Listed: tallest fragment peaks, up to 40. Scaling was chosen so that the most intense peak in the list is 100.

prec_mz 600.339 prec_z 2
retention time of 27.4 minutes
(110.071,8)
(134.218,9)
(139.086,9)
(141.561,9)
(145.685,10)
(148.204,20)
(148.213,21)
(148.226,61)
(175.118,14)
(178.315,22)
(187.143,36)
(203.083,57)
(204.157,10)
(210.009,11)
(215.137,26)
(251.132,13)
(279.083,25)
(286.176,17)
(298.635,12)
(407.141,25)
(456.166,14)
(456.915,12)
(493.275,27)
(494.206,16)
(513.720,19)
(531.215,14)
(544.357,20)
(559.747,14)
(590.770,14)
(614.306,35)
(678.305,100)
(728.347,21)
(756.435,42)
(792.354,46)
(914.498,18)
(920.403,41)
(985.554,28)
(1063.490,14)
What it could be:
- TLAASPDAGLRK, 0.90
Backbone bonds with an ion: 4 of 11 | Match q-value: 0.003
Peak identities:
(110.071,8) n/a
(134.218,9) n/a
(139.086,9) n/a
(141.561,9) n/a
(145.685,10) n/a
(148.204,20) n/a
(148.213,21) n/a
(148.226,61) n/a
(175.118,14) n/a
(178.315,22) n/a
(187.143,36) a2+
(203.083,57) n/a
(204.157,10) n/a
(210.009,11) n/a
(215.137,26) b2+
(251.132,13) n/a
(279.083,25) n/a
(286.176,17) b3+
(298.635,12) n/a
(407.141,25) n/a
(456.166,14) n/a
(456.915,12) n/a
(493.275,27) y10++
(494.206,16) n/a
(513.720,19) n/a
(531.215,14) n/a
(544.357,20) y5+
(559.747,14) n/a
(590.770,14) n/a
(614.306,35) n/a
(678.305,100) n/a
(728.347,21) n/a
(756.435,42) y7+
(792.354,46) n/a
(914.498,18) y9+
(920.403,41) n/a
(985.554,28) y10+
(1063.490,14) n/a

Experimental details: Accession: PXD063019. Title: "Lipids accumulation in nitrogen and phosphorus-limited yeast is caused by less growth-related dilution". Organisms in this study: Yarrowia lipolytica and Rhodotorula toruloides. The sample: strain: IFO0880; material: cells; method: label-free data-dependent acquisition, Orbitrap Fusion Lumos. Digestion enzyme: trypsin. For these spectra the fragmentation method was HCD.